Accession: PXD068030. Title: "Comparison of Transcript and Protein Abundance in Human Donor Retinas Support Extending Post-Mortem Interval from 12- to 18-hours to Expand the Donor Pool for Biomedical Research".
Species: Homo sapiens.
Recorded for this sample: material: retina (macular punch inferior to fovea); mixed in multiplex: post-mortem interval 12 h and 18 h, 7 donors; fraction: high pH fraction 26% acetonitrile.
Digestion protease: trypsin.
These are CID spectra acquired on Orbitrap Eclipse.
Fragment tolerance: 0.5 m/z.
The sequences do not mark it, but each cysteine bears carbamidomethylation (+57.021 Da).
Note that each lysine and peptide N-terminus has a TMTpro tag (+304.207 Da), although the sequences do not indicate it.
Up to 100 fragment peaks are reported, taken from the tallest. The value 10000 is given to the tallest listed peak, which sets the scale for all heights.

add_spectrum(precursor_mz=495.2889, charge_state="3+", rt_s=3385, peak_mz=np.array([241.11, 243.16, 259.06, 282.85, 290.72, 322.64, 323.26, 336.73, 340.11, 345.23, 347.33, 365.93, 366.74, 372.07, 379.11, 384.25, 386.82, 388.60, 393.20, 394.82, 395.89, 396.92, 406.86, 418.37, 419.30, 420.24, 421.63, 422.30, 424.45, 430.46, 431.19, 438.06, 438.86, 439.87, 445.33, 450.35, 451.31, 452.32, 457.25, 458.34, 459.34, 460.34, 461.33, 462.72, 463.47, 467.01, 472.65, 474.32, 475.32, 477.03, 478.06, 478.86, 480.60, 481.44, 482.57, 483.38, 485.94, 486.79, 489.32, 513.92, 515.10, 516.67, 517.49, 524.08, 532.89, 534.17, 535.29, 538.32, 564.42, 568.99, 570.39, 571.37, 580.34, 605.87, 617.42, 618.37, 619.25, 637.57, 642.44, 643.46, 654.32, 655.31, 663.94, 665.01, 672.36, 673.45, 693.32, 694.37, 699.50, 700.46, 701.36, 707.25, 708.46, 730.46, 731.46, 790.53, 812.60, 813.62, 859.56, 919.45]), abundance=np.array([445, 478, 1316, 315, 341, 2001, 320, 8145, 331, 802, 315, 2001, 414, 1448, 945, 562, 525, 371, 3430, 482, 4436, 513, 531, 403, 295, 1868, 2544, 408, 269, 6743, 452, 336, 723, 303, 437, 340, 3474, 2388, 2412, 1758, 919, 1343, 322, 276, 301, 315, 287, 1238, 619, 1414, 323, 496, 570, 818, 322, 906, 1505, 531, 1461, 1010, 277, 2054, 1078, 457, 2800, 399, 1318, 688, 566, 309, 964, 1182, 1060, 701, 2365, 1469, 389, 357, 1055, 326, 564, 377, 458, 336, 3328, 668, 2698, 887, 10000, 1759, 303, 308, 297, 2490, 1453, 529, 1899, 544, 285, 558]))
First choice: DDHIGALLAVR
Confidence: firm, 99%
Also possible: none
PTMs: only the fixed ones; Precursor mass error: -2.1 ppm; Protein match: Exocyst complex component 3 (EXOC3, O60645); Residues: 690-700; Measured neutral mass: 1482.845 Da; Order taken from the database: V10-R11
Fragment ions:
* 336.73 = b_3²⁺
* 345.23 = y_3
* 393.20 = b_4²⁺
* 420.24 = b_1
* 457.25 = b_6²⁺
* 458.34 = y_4
* 489.32 = precursor-H2O³⁺
* 513.92 = b_7²⁺
* 532.89 = y_10²⁺
* 535.29 = b_2
* 570.39 = b_8²⁺
* 571.37 = y_5
* 605.87 = b_9²⁺
* 642.44 = y_6
* 643.46 = y_6+i
* 654.32 = b_3-H2O
* 672.36 = b_3
* 673.45 = b_3+i
* 699.50 = y_7
* 700.46 = y_7+i
* 812.60 = y_8
* 813.62 = y_8+i